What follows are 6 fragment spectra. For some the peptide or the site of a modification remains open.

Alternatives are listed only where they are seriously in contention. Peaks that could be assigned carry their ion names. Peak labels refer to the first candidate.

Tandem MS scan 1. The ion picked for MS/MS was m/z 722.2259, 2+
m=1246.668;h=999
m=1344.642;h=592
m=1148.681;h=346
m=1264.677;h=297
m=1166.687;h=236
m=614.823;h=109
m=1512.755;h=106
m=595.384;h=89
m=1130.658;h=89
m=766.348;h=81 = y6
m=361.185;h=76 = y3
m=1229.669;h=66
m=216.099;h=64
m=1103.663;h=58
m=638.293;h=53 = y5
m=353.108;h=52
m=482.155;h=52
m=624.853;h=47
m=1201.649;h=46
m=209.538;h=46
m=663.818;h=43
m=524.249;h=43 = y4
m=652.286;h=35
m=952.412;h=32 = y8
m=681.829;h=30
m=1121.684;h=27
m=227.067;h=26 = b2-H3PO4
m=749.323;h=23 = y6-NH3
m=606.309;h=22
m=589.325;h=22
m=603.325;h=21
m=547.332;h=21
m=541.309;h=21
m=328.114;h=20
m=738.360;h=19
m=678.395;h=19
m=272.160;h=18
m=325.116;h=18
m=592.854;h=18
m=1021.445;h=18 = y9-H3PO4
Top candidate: [Acetyl]-S[Phospho]DS[Phospho]GEQNYGER, fairly confident, 90%
Share of listed intensity explained: 9%
Measured neutral mass: 1442.437 Da
Order not fixed by the main ion series: S1-S3, G4-E5, G9-R11

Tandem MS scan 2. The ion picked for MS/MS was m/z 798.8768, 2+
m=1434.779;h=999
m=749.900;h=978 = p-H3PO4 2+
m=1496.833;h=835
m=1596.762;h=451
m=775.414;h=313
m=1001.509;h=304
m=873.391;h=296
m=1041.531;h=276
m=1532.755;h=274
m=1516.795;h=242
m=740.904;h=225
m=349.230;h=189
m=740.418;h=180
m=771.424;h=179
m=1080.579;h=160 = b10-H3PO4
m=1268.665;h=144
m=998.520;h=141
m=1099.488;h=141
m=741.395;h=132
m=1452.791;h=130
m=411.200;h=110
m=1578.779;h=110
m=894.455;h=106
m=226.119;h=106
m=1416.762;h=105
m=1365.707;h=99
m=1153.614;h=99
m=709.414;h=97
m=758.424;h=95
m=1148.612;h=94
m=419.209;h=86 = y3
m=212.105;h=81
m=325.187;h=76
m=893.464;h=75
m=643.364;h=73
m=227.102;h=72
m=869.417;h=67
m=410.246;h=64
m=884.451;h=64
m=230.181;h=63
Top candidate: RSTELVLS[Phospho]PDM[Oxidation]PR, doubtful, 30%; alternatively RS[Phospho]TELVLSPDM[Oxidation]PR, doubtful, 20%; alternatively RST[Phospho]ELVLSPDM[Oxidation]PR, doubtful, 10%
Positional isomers that this scan does not fully resolve.
Measured neutral mass: 1595.739 Da

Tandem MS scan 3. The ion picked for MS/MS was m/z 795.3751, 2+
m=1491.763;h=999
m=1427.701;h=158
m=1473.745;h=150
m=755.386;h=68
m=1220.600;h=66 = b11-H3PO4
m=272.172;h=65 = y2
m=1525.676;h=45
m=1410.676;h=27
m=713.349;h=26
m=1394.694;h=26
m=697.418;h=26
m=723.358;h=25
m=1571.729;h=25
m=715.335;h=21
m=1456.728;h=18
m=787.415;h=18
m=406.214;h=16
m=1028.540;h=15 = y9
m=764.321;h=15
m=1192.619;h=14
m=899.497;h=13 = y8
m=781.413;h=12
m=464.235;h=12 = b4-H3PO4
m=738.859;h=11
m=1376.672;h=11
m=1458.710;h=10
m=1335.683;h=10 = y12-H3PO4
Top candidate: RTHS[Phospho]EGSLLQEPR, tentative, 60%; alternatively RT[Phospho]HSEGSLLQEPR, doubtful, 30%
Positional isomers that this scan does not fully resolve.
Measured neutral mass: 1588.736 Da

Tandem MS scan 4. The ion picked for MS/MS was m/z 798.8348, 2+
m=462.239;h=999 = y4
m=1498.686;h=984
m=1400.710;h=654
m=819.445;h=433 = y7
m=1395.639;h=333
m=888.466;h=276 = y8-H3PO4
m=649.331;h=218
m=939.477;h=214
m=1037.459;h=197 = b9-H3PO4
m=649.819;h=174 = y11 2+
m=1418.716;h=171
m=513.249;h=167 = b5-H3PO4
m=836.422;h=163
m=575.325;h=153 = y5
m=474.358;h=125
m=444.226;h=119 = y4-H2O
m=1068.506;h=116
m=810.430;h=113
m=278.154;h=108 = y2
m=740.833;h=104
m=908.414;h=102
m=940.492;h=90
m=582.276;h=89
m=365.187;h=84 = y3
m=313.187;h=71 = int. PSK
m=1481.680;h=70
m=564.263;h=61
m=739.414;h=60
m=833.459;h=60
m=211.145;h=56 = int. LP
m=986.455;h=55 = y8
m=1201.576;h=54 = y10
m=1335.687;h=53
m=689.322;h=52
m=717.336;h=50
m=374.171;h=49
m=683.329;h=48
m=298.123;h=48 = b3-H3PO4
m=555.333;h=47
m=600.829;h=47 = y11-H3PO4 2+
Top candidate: MS[Phospho]PSKS[Phospho]PFLPSMK, confident, 99%
Share of listed intensity explained: 43%
Measured neutral mass: 1595.655 Da
Order not fixed by the main ion series: M1-S2, S4-K5, P7-F8, M12-K13

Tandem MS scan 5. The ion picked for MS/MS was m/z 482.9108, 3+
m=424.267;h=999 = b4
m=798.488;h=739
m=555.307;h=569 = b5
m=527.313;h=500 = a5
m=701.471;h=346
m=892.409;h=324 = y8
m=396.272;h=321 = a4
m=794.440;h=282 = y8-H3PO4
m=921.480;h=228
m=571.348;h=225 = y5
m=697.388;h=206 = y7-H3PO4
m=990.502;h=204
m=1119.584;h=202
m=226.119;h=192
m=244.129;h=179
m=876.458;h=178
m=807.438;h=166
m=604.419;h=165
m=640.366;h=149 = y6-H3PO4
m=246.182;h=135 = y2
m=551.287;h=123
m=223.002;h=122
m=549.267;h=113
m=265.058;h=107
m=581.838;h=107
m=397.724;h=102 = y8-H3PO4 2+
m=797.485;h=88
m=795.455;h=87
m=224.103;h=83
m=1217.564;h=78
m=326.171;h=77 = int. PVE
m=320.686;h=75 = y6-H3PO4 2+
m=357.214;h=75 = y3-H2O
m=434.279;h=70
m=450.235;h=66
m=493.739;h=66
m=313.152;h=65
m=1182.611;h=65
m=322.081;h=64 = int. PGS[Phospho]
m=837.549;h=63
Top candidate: RVPAMPGS[Phospho]PVEVK, confident, 99%
Share of listed intensity explained: 51%
Measured neutral mass: 1445.711 Da
Order not fixed by the main ion series: R1-A4, P6-S8, P9-E11, V12-K13

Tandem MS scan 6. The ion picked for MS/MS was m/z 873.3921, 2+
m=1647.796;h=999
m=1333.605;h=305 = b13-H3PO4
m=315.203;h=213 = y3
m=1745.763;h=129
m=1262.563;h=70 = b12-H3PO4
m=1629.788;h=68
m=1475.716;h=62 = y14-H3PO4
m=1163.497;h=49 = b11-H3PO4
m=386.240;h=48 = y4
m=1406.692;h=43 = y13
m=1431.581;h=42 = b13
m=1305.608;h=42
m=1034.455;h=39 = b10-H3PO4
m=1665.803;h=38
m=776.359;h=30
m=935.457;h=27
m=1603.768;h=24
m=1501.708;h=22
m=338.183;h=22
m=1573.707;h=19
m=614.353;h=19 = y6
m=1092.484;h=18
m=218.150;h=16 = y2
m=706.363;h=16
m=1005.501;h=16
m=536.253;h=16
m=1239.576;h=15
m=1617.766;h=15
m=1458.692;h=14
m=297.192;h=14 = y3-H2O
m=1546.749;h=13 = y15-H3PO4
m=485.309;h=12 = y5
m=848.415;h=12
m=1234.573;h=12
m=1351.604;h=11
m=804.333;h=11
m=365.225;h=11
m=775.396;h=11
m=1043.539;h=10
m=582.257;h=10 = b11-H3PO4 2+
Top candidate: TAS[Phospho]FSESRADEVAPAK, leaning, 80%; alternatively T[Phospho]ASFSESRADEVAPAK, doubtful, 20%
Positional isomers that this scan does not fully resolve.
Measured neutral mass: 1744.770 Da

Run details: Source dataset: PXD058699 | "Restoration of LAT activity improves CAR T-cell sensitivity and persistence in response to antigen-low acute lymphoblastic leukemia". The sample originates from Homo sapiens. SDS/TCEP lysis, SP3 digestion with Lys-C/trypsin, TiO2 then Fe-NTA phosphopeptide enrichment, high-pH C18 fractionation into 12 concatenated fractions; SILAC (light/medium/heavy) analysed on Q Exactive HF-X. The protease here was trypsin. Data were collected on Q Exactive HF-X. The software merged each recognised isotope cluster into one peak at charge 1.